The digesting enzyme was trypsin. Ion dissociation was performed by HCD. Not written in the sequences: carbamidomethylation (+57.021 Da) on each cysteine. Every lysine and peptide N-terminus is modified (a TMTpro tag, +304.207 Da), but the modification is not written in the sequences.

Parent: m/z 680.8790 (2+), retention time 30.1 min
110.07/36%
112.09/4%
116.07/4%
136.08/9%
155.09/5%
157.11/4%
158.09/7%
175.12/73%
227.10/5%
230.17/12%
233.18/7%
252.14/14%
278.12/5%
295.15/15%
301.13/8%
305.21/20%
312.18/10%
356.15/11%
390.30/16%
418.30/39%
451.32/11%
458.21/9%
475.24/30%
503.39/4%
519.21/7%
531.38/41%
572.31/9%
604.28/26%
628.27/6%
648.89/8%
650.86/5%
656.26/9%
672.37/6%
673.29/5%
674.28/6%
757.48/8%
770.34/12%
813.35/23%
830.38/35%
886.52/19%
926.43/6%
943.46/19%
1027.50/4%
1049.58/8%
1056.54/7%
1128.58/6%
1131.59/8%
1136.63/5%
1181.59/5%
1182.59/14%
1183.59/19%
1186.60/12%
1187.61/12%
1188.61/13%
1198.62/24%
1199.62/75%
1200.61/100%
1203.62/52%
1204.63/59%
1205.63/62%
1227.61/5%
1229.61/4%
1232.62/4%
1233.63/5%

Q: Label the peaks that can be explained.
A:
  110.07 imm. H
  112.09 imm. R-NH3
  136.08 imm. Y
  157.11 y1-H2O
  158.09 y1-NH3
  175.12 y1
  295.15 y2-NH3
  305.21 whole tag
  312.18 y2
  356.15 internal PEE
  390.30 a1
  418.30 b1
  458.21 y3-NH3
  475.24 y3
  503.39 a2
  519.21 internal PEEY
  531.38 b2
  604.28 y4
  656.26 internal PEEYH
  672.37 prec-NH3^2
  757.48 b4
  813.35 y6-NH3
  830.38 y6
  886.52 b5
  926.43 y7-NH3
  943.46 y7
  1049.58 b6

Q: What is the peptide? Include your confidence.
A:
  LLPEEYHR (prob. 0.99)

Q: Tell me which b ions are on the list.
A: b1, b2, b4, b5 and b6.

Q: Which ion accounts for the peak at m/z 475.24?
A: The ion observed at m/z 475.24 is y3. It represents the last 3 residues (YHR), charge 1+.

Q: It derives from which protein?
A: RRP12-like protein (RRP12, Q5JTH9), residues 1023 to 1030.